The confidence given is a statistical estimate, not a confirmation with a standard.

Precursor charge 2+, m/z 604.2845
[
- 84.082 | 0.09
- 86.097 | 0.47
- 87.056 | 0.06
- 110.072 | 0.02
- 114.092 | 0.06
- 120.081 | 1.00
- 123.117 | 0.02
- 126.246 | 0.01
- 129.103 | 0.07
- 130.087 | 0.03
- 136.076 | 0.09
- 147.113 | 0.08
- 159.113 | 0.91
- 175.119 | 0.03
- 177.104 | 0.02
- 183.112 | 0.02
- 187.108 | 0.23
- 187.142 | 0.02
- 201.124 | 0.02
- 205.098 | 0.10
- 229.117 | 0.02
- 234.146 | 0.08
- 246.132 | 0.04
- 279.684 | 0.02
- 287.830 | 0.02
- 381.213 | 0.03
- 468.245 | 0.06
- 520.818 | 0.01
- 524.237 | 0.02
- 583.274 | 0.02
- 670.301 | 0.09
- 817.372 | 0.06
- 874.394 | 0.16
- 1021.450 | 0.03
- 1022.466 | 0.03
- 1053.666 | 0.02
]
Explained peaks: 84.082 [immonium K-NH3], 120.081 [immonium F], 129.103 [y1-H2O], 130.087 [y1-NH3], 147.113 [y1], 159.113 [a2], 177.104 [int FG-CO], 187.108 [b2], 205.098 [int FG], 234.146 [y2], 381.213 [y3], 468.245 [y4], 583.274 [y5], 670.301 [y6], 817.372 [y7], 874.394 [y8], 1021.450 [y9]
Match: SVFGFSDSFSK
Match confidence: very high
Runners-up: -
Formula: C56H78N12O18
Calculated monoisotopic mass: 1206.5557 Da
Error: -1.0 ppm
Share of listed intensity explained: 76%
Cleavages seen: 9 of 10
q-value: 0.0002
Source protein: Vacuolar protein sorting-associated protein (SMACR_09548, A0A8S8ZY54)
Position in protein: 2885-2895
Organism: Sordaria macrospora
Precursor neutral mass: 1206.554 Da
Order not shown by the fragments: S1-V2

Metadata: Origin (species): Sordaria macrospora. Conditions of this sample: material: mycelium, biotin affinity-enriched proteins; medium: Biomalt maize medium. The enzyme used for digestion was trypsin. Instrument of acquisition: Q Exactive HF. The peak lists were processed by MaxQuant, which moves fragments of known charge to their 1+ m/z.